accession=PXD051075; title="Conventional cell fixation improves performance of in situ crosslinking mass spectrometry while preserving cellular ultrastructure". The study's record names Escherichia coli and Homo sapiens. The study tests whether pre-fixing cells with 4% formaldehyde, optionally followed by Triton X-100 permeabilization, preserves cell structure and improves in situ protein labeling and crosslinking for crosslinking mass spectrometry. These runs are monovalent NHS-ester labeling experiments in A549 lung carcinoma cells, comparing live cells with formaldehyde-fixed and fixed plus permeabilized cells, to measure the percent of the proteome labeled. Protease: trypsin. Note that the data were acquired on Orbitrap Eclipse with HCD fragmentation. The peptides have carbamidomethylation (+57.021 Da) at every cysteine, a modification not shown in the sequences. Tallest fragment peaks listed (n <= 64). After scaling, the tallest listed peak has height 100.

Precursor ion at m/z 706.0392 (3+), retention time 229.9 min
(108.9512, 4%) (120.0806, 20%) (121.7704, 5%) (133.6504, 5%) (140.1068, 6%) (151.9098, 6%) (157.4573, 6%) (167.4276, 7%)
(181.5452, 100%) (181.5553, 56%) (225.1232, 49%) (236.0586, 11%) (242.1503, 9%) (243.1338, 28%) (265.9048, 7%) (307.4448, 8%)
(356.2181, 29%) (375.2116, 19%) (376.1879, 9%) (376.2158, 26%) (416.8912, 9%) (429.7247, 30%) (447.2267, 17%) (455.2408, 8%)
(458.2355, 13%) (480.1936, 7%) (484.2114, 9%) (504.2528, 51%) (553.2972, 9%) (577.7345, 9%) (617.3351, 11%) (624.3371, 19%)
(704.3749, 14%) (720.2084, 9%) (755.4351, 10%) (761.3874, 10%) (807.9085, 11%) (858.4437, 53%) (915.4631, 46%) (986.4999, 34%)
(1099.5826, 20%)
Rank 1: [+42.0106]-SLLQSALDFLAGPGSLGGASGR (prob. 99%)
Mods: acetylation on the N-terminus | Monoisotopic mass: 2115.0960 Da | Explained intensity: 61% | Cleavages seen: 12 of 21 | Protein match: Cyclin-G-associated kinase (GAK, O14976) | Protein positions: 2-23 | Neutral mass: 2115.096 Da | Order not fixed by the main ion series: S1-L2, Q4-L7, D8-F9, G18-R22
What each peak is:
(108.9512, 4%)[n/a] (120.0806, 20%)[imm(F)] (121.7704, 5%)[n/a] (133.6504, 5%)[n/a] (140.1068, 6%)[n/a] (151.9098, 6%)[n/a] (157.4573, 6%)[n/a] (167.4276, 7%)[n/a]
(181.5452, 100%)[n/a] (181.5553, 56%)[n/a] (225.1232, 49%)[b2-18] (236.0586, 11%)[n/a] (242.1503, 9%)[internal-LQ] (243.1338, 28%)[b2] (265.9048, 7%)[n/a] (307.4448, 8%)[n/a]
(356.2181, 29%)[b3] (375.2116, 19%)[n/a] (376.1879, 9%)[internal-LDF] (376.2158, 26%)[n/a] (416.8912, 9%)[n/a] (429.7247, 30%)[y10(2+)] (447.2267, 17%)[y5] (455.2408, 8%)[n/a]
(458.2355, 13%)[y11(2+)] (480.1936, 7%)[n/a] (484.2114, 9%)[n/a] (504.2528, 51%)[y6] (553.2972, 9%)[b5-18] (577.7345, 9%)[n/a] (617.3351, 11%)[y7] (624.3371, 19%)[b6-18]
(704.3749, 14%)[y8] (720.2084, 9%)[n/a] (755.4351, 10%)[b7] (761.3874, 10%)[y9] (807.9085, 11%)[y18-18(2+)] (858.4437, 53%)[y10] (915.4631, 46%)[y11] (986.4999, 34%)[y12]
(1099.5826, 20%)[y13]